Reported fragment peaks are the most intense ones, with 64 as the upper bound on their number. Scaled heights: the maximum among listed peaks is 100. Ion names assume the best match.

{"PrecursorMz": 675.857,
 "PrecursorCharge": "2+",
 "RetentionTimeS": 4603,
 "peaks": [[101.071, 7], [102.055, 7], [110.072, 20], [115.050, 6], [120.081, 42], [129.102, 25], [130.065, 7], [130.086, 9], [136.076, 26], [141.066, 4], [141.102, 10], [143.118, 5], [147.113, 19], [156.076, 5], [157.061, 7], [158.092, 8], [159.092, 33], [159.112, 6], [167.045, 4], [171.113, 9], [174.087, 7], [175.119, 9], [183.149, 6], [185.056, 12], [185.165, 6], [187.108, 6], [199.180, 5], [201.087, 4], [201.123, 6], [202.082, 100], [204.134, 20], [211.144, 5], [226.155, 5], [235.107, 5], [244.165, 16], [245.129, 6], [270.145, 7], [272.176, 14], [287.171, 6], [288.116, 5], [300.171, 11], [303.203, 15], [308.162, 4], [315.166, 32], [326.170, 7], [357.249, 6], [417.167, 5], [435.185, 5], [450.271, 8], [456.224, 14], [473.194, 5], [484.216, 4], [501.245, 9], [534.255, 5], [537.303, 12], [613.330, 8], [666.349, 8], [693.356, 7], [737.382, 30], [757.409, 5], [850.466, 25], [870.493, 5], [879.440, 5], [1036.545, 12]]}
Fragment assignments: 102.055 E immonium | 120.081 F immonium | 129.102 y1-H2O | 130.086 y1-NH3 | 147.113 y1 | 159.092 W immonium | 174.087 a2 | 185.056 b2-NH3 | 187.108 y2-NH3 | 201.087 int. AE | 202.082 b2 | 204.134 y2 | 235.107 int. SF | 272.176 int. LW-CO | 287.171 a3 | 288.116 int. AES | 300.171 int. LW | 303.203 y3 | 315.166 b3 | 435.185 int. AESF | 450.271 y4 | 484.216 b4-NH3 | 501.245 b4 | 537.303 y5 | 666.349 y6 | 737.382 y7 | 850.466 y8 | 1036.545 y9
Possible identities:
1. SNLWIAESFVGK, high, 99%
Formula: C63H95N15O18
Monoisotopic mass: 1349.6980 Da
Bonds covered: 10 of 11
Source protein: Large ribosomal subunit protein uL22m (mRpL22, Q9VXB5)
Position in protein: 157-168
Protein's organism: Drosophila melanogaster
Measured neutral mass: 1349.699 Da
Order not fixed by the main ion series: S1-N2

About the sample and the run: The biological material was derived from Drosophila melanogaster. Proteins were subjected to digestion with trypsin. Instrument and fragmentation method: Q Exactive, HCD.